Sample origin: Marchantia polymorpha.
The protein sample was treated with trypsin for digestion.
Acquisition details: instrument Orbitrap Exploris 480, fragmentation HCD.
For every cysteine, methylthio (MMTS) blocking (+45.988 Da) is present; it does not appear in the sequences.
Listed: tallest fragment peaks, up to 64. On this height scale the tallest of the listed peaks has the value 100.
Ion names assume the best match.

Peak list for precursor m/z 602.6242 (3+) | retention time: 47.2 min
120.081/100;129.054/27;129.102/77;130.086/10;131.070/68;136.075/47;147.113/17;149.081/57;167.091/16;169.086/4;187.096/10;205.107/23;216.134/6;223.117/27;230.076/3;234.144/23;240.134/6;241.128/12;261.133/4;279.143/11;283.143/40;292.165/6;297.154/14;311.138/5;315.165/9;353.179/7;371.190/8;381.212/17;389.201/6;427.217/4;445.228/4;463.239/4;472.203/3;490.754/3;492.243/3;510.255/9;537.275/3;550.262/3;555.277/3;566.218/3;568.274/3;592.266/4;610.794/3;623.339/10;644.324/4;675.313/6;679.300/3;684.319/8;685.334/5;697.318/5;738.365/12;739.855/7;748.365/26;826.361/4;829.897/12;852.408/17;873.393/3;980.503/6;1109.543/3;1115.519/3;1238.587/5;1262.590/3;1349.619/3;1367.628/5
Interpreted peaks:
147.11	y1 +K
234.14	y2 +S
381.21	y3 +F
510.26	y4 +E
623.34	y5 +L
738.37	y6 +D
852.41	y7 +N
980.50	y8 +K
490.75	y8²⁺
1109.54	y9 +E
555.28	y9²⁺
1238.59	y10 +E
1367.63	y11 +E
684.32	y11²⁺
748.37	y12²⁺ +K
829.90	y13²⁺ +Y
311.14	b2 +FY
568.27	b4 +KE
697.32	b5 +E
826.36	b6 +E
592.27	b9²⁺ +KND
129.10	y1-H2O
130.09	y1-NH3
216.13	y2-H2O
492.24	y4-H2O
610.79	y10-H2O²⁺
1349.62	y11-H2O
675.31	y11-H2O²⁺
739.86	y12-NH3²⁺
550.26	b4-H2O
679.30	b5-H2O
283.14	a2
230.08	internal ND
292.17	internal YK
472.20	internal NDLE
120.08	imm F
136.08	imm Y
Interpretation: FYKEEEKNDLEFSK, 99%
Modifications: none | Formula: C82H120N18O28 | Monoisotopic mass: 1804.8519 Da | Mass error: -0.6 ppm | Intensity explained: 60% | Backbone bonds with an ion: 13 of 13 | Protein match: Phosphoglycerate kinase (AXG93_1543s1030, A0A176VXE6) | Location: 220-233 | Species: Marchantia polymorpha | Observed mass: 1804.851 Da